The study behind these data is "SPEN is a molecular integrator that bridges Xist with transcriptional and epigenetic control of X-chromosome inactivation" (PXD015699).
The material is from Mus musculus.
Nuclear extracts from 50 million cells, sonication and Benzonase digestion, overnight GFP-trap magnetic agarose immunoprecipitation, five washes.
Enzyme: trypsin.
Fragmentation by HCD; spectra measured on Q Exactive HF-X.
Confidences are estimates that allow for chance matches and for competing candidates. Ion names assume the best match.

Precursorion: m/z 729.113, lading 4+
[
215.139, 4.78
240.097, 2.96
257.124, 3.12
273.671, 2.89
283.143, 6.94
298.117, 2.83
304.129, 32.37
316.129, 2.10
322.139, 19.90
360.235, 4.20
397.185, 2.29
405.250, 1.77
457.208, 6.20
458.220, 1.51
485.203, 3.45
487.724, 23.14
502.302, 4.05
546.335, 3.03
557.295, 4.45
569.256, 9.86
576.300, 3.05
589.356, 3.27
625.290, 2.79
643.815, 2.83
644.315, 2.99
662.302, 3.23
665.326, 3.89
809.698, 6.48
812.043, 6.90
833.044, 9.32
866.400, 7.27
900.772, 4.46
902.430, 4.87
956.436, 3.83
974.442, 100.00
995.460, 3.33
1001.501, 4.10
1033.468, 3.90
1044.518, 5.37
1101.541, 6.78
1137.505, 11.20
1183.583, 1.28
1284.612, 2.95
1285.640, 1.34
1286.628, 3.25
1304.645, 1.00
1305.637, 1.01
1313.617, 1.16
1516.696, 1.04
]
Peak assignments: 1044.518 is y9, 1101.541 is y10 +G, 1286.628 is y12 +GQ, 643.815 is y12 2+, 1516.696 is y14 +TE, 215.139 is b2 +LT, 557.295 is b5 +VEN, 644.315 is b6 +S
Peptide matches: {"LTVENSPKQETGITEGQGPVGEEEEKK": 0.90}
Theoretical neutral mass: 2912.4251 Da; Share of listed intensity explained: 9%; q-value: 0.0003; Protein match: Density-regulated protein (Denr, Q9CQJ6); Residues: 68-94; Organism: Mus musculus; Precursor neutral mass: 2912.423 Da
Likely also present: SSFYPEGDQETAK, charge 2, m/z 729.82; its peaks: 322.139 is b3, 485.203 is b4, 576.300 is y5, 974.442 is y9, 1137.505 is y10